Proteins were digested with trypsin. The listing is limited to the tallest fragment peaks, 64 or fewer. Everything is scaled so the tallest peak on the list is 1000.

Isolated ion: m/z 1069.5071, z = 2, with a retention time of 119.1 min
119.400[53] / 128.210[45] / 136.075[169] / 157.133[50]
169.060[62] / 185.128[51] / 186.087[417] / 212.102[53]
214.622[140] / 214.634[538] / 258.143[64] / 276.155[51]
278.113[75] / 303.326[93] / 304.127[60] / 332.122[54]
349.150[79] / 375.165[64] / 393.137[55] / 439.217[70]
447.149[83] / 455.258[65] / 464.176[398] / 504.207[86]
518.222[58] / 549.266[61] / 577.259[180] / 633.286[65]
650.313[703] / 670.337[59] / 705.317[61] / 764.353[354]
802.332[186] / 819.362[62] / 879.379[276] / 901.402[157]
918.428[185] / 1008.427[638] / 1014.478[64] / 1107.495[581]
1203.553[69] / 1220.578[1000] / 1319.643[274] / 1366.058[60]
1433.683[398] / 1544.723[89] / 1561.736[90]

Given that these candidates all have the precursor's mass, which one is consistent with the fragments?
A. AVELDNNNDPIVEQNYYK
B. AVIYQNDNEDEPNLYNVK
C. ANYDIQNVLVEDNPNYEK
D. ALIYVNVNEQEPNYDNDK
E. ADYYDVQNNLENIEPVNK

Answer C: ANYDIQNVLVEDNPNYEK.

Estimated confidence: confident
Peak annotations: {"136.075": "Imm-Y", "169.060": "b2-17", "186.087": "b2", "212.102": "internal-NP", "258.143": "y2-18", "276.155": "y2", "278.113": "internal-NY", "332.122": "b3-17", "349.150": "b3", "375.165": "internal-PNY", "393.137": "internal-NYD", "439.217": "y3", "447.149": "b4-17", "455.258": "internal-IQNV", "464.176": "b4", "504.207": "internal-PNYE", "549.266": "a5", "577.259": "b5", "633.286": "y5-17", "650.313": "y5", "705.317": "b6", "764.353": "y6", "802.332": "b7-17", "819.362": "b7", "879.379": "y7", "901.402": "b8-17", "918.428": "b8", "1008.427": "y8", "1014.478": "b9-17", "1107.495": "y9", "1203.553": "y10-17", "1220.578": "y10", "1319.643": "y11", "1433.683": "y12", "1544.723": "y13-17", "1561.736": "y13"}